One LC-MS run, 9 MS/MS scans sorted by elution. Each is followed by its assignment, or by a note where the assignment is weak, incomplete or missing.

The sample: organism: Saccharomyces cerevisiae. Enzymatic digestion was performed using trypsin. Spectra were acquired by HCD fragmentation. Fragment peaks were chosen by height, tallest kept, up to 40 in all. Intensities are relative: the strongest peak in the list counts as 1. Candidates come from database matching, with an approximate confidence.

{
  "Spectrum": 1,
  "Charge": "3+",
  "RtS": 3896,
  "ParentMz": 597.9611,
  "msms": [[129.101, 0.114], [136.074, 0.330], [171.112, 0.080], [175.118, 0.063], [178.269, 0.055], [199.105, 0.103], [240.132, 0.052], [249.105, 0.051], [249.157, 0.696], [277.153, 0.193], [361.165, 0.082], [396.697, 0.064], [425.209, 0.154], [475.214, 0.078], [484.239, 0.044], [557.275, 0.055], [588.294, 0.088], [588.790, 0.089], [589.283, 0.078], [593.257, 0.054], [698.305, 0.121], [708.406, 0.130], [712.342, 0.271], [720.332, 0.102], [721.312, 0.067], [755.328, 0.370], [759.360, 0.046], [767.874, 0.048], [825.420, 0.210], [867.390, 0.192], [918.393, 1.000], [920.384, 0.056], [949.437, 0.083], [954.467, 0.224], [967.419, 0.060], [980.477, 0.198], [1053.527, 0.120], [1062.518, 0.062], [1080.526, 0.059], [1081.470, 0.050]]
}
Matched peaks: immonium Y at 136.074 | y1 at 175.118 | b2-H2O at 240.132 | b6-H2O²⁺ at 361.165 | y3 at 425.209 | b8-H2O²⁺ at 475.214 | b10-H2O²⁺ at 588.294 | b10-NH3²⁺ at 588.790 | b5-H2O at 593.257 | y5 at 712.342 | b6-H2O at 721.312 | y12-NH3²⁺ at 759.360 | y12²⁺ at 767.874 | y6 at 825.420 | b8-H2O at 949.437 | y7 at 954.467 | y8 at 1053.527 | b9-H2O at 1062.518 | b9 at 1080.526
Best candidate: EKSEHQVELIC[+71.0371]SYR, highly likely

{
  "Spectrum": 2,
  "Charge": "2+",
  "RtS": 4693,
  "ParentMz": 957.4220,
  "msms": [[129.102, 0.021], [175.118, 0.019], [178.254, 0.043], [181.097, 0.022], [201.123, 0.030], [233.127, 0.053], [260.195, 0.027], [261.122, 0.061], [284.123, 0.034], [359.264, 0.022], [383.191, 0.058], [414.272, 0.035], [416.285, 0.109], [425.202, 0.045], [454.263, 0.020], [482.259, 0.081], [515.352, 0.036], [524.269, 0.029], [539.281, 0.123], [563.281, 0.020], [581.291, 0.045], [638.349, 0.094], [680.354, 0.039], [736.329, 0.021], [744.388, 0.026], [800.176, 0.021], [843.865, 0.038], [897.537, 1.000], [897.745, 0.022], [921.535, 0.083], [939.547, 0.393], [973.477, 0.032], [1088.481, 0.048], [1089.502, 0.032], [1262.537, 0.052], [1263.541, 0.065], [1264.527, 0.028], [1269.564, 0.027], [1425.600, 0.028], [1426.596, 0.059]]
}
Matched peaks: y1 at 175.118 | a2 at 201.123 | y6 at 744.388 | y8 at 973.477 | y9 at 1088.481 | y10 at 1262.537 | y10+i at 1263.541 | y11 at 1425.600
Best candidate: EVPYYC[+71.0371]DNDDNNIIR, highly likely

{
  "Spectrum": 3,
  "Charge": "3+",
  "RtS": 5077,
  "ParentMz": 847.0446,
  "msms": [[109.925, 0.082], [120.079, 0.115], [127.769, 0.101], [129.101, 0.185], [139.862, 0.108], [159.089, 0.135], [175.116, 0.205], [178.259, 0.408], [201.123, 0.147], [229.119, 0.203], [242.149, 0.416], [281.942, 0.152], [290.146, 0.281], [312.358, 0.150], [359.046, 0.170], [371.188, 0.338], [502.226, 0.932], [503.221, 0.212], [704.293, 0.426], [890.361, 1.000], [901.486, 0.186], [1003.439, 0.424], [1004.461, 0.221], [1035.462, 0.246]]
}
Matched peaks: immonium W at 159.089 | y1 at 175.116 | internal-EV-CO at 201.123 | internal-EV at 229.119 | b2 at 242.149 | y2 at 290.146 | b3 at 371.188 | y4 at 502.226 | y6 at 704.293 | y7 at 890.361 | y8 at 1003.439
Best candidate: IQEVPHEGPM[+15.9949]C[+71.0371]DLLWSDPDDR, about even / LQEVPHEGPM[+15.9949]C[+71.0371]DLLWSDPDDR, less likely
I/L variants: identical fragment masses.

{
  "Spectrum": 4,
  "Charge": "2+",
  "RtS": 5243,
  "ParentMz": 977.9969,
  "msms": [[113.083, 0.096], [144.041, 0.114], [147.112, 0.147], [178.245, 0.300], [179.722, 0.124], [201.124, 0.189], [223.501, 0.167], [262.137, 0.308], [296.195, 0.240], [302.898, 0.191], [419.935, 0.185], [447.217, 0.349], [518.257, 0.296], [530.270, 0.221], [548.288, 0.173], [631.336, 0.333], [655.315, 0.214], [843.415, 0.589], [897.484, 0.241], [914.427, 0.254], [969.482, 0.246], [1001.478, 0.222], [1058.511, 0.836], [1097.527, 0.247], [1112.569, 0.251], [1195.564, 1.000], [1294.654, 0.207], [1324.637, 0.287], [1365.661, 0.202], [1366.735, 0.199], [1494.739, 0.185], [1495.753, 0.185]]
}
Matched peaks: y1 at 147.112 | b2 at 201.124 | y2 at 262.137 | b3-H2O at 296.195 | y4 at 447.217 | y5 at 518.257 | y6 at 631.336 | y8 at 843.415 | b8 at 897.484 | precursor-NH3²⁺ at 969.482 | y10 at 1001.478 | y11 at 1058.511 | b11 at 1112.569 | y12 at 1195.564 | y13 at 1294.654 | b13 at 1324.637 | y14 at 1365.661 | y15 at 1494.739 | y15+i at 1495.753
Best candidate: ISIFEAVHGSAPDIAGQDK, almost certain
Order not fixed by the main ion series: I1-S2, I3-F4, S10-A11, P12-D13, G16-Q17

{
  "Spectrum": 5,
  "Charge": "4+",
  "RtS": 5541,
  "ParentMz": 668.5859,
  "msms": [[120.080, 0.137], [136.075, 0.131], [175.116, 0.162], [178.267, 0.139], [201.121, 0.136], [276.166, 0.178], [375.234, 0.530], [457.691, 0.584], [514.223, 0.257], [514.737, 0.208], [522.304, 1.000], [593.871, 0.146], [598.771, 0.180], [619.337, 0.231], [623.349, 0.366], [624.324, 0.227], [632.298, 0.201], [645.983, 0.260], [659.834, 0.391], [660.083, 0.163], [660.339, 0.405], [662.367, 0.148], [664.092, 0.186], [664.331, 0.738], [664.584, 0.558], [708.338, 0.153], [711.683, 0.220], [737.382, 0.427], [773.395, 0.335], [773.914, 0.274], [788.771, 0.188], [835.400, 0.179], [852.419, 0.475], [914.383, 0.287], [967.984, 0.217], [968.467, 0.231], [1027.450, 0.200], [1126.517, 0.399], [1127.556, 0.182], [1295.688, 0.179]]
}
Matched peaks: immonium F at 120.080 | y1 at 175.116 | internal-SL at 201.121 | y2 at 276.166 | y3 at 375.234 | b8²⁺ at 457.691 | y4 at 522.304 | y5 at 623.349 | b11²⁺ at 632.298 | precursor-H2O⁴⁺ at 664.092 | precursor-NH3⁴⁺ at 664.331 | precursor-NH3⁴⁺+i at 664.584 | y6 at 737.382 | y13²⁺ at 773.395 | y7-NH3 at 835.400 | y7 at 852.419 | b8 at 914.383 | b17²⁺ at 967.984 | b9 at 1027.450 | b10 at 1126.517
Best candidate: ERHDGGFDLVHIKDSLDNTFVTR, almost certain
Order not fixed by the main ion series: E1-D8, I12-L16

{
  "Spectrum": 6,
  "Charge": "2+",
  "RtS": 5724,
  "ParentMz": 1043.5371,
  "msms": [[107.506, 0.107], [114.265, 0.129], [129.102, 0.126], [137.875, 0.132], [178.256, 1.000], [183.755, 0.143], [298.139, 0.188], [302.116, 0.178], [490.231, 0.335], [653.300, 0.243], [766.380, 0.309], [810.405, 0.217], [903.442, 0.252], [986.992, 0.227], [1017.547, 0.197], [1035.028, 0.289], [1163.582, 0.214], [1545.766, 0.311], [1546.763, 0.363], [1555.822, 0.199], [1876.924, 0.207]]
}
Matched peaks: y4 at 490.231 | y5 at 653.300 | y6 at 766.380 | b8 at 810.405 | y7 at 903.442 | y17²⁺ at 986.992 | precursor-NH3²⁺ at 1035.028 | y9 at 1163.582 | y13 at 1545.766 | y13+i at 1546.763
Best candidate: IPTTQGPDIFLHLYSNNR, highly likely
Order not fixed by the main ion series: P2-Q5, G6-D8, F10-L11, S15-R18

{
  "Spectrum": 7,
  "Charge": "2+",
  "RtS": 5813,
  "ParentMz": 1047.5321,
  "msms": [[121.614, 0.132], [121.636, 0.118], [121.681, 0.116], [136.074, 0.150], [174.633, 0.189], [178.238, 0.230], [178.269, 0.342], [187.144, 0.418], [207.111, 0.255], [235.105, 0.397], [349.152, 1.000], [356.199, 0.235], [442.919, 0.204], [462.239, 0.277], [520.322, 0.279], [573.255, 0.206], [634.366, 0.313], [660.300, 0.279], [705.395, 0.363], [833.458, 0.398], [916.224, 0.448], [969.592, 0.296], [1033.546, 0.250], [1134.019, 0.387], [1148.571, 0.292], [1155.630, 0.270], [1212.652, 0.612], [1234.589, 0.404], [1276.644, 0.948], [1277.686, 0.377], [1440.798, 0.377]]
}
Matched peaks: immonium Y at 136.074 | a2 at 207.111 | b2 at 235.105 | b3 at 349.152 | b4 at 462.239 | y4 at 520.322 | y5 at 634.366 | y6 at 705.395 | y7 at 833.458 | y12 at 1276.644
Best candidate: AYNLQDLGADTVQANLM(ox)LK, highly likely
Order not fixed by the main ion series: A1-Y2, Q5-L7, G8-V12, L16-K19

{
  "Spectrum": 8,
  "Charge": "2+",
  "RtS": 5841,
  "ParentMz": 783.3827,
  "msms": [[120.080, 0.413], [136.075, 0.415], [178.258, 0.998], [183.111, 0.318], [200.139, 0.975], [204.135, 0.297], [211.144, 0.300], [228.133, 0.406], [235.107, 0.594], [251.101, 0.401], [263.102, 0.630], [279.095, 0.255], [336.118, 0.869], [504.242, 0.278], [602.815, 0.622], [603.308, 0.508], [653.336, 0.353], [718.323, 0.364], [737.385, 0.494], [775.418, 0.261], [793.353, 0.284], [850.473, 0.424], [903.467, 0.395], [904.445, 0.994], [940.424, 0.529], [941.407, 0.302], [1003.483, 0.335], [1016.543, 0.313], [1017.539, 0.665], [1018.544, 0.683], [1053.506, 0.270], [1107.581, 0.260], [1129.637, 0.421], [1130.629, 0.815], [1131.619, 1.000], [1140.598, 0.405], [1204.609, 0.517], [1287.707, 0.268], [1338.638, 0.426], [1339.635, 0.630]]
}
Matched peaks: immonium F at 120.080 | a2 at 200.139 | b2 at 228.133 | y5 at 504.242 | y6 at 603.308 | y7 at 718.323 | y9 at 1003.483 | y12 at 1338.638 | y12+i at 1339.635
Best candidate: NISFTVWDVGGQDK, highly likely
Order not fixed by the main ion series: N1-I2, S3-T5, V6-W7, G10-K14

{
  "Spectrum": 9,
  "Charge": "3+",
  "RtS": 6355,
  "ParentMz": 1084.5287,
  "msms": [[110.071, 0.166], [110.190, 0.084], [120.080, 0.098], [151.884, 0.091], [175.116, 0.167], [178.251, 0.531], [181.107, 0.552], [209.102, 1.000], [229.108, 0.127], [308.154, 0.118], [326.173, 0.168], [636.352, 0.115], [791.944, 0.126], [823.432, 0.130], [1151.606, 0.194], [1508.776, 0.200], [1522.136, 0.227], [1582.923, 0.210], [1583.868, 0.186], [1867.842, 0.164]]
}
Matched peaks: immonium H at 110.071 | y1 at 175.116 | a2 at 181.107 | b2 at 209.102 | y7 at 823.432 | y10 at 1151.606 | y13 at 1508.776
Best candidate: HAPMISDEIYNIVMENKDTLNSAIVYDR, about even